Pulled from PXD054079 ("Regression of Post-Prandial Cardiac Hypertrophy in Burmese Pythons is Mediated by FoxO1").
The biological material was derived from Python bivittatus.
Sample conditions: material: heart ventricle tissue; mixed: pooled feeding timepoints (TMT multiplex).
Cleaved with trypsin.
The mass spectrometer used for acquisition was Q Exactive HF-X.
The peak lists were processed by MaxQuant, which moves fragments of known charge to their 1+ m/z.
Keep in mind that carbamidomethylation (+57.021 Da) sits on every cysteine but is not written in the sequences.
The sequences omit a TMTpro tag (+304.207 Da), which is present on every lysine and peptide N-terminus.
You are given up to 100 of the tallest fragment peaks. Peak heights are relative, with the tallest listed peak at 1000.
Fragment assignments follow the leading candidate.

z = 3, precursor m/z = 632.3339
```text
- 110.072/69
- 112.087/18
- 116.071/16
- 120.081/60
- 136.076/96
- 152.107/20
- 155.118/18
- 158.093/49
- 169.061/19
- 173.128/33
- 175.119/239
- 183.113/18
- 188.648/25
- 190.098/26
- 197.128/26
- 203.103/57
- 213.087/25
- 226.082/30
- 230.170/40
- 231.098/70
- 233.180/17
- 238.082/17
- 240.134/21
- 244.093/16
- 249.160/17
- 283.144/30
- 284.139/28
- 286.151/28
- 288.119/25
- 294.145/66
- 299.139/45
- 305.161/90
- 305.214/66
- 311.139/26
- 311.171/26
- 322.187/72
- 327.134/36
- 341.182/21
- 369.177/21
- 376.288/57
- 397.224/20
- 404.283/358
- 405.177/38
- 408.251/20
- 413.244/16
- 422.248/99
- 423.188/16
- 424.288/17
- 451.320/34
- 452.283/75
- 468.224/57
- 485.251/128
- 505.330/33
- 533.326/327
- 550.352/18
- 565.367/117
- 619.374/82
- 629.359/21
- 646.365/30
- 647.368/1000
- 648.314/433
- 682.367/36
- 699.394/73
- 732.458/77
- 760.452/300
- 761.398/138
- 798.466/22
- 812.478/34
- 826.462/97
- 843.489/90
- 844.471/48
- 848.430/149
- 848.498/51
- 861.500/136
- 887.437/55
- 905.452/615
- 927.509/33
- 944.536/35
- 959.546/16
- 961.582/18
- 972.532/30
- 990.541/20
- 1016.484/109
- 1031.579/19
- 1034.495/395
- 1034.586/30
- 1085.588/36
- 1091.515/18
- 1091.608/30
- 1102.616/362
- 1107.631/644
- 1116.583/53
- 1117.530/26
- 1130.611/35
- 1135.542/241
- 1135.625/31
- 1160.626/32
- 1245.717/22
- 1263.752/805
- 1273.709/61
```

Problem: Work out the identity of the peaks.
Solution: imm R-NH3 (112.087), imm F (120.081), imm Y (136.076), y1-NH3 (158.093), y1 (175.119), int. TE-CO (203.103), int. TE-H2O (213.087), int. EN-H2O (226.082), int. TE (231.098), int. EN (244.093), int. YF-CO (283.144), int. TEG (288.119), int. YY-CO (299.139), y2-NH3 (305.161), cleaved tag (305.214), int. YF (311.139), y2 (322.187), int. YY (327.134), a1 (376.288), b1 (404.283), y3-NH3 (468.224), y3 (485.251), a2 (505.330), b2 (533.326), a3 (619.374), b3-H2O (629.359), b3 (647.368), y4 (648.314), a4 (732.458), b4 (760.452), y5 (761.398), b5-H2O (843.489), b5-NH3 (844.471), y6 (848.430), b5 (861.500), y7-H2O (887.437), y7 (905.452), b6-H2O (972.532), b6 (990.541), y8-H2O (1016.484), y8 (1034.495), b8-H2O (1116.583), y9-H2O (1117.530), y9 (1135.542)

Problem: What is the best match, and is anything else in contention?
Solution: VENLTEGSIYYFR
Chance of being right: 99%
Other contenders: none

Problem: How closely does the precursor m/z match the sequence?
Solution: A theoretical m/z of 632.3338 puts the error at +0.1 ppm.

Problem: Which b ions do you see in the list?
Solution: b1, b2, b3, b4, b5 and b6.

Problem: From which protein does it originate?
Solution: Titin (TTN, A0A9F5I8Y1), residues 23469 to 23481.